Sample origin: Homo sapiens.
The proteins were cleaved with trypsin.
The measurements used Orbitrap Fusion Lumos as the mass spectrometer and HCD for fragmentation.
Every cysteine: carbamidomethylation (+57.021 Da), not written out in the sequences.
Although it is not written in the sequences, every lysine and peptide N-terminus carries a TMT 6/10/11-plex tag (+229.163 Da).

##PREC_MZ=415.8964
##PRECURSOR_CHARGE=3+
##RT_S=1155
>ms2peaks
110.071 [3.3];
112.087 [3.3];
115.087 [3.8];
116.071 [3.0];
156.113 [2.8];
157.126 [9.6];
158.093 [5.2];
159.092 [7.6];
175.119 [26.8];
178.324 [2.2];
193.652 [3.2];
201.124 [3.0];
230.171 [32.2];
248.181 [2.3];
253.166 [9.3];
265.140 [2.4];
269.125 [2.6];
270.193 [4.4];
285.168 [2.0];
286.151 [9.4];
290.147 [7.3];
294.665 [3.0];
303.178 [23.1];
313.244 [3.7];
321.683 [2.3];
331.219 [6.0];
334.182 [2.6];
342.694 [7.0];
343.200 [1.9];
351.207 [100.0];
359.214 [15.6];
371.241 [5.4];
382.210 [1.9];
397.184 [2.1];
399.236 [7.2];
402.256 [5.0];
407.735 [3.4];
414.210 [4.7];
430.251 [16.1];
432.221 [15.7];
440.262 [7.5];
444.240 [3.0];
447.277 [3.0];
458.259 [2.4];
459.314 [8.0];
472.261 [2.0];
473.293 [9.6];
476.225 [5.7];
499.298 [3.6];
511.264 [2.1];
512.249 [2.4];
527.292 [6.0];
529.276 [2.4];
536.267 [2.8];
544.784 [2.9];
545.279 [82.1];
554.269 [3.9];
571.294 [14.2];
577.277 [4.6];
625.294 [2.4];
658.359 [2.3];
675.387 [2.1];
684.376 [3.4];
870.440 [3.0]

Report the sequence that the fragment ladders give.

The precursor ion at m/z 415.8964 carries charge 3+, so its neutral mass is 1244.667 Da.

We read the y series from the C-terminus, starting from water plus a proton (19.018):
y1 175.119: +156.101 = R
y2 303.178: +128.059 = Q
y3 432.221: +129.043 = E
From the last y ion to the intact peptide (MH+): 813.45 = a gap of unknown composition

The b-ion series, read from the N-terminus, with a start of 1.007 (one proton):
b1 359.214: +358.207 = E with the terminal +229.16
b2 430.251: +71.037 = A
b3 545.279: +115.028 = D
b4 658.359: +113.080 = L/I

Across the two ladders, b 658.359 to the complement of y 432.221: 156.10 = R

Sequence matched: EADLREQR (theoretical mass 1244.668 Da). Telling L from I takes more than these masses.

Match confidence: 99%
Identified fragments: 175.119 (y1) | 303.178 (y2) | 432.221 (y3) | 294.665 (y4++) | 351.207 (y5++) | 444.240 (y7++) | 359.214 (b1) | 430.251 (b2) | 545.279 (b3) | 658.359 (b4) | 407.735 (b5++) | 472.261 (b6++) | 158.093 (y1-NH3) | 285.168 (y2-H2O) | 286.151 (y2-NH3) | 414.210 (y3-H2O) | 571.294 (y4-NH3) | 684.376 (y5-NH3) | 342.694 (y5-NH3++) | 870.440 (y7-NH3) | 331.219 (a1) | 402.256 (a2) | 270.193 (LR internal) | 399.236 (LRE internal) | 527.292 (LREQ internal) | 112.087 (R-NH3 immonium) | 230.171 (cleaved tag)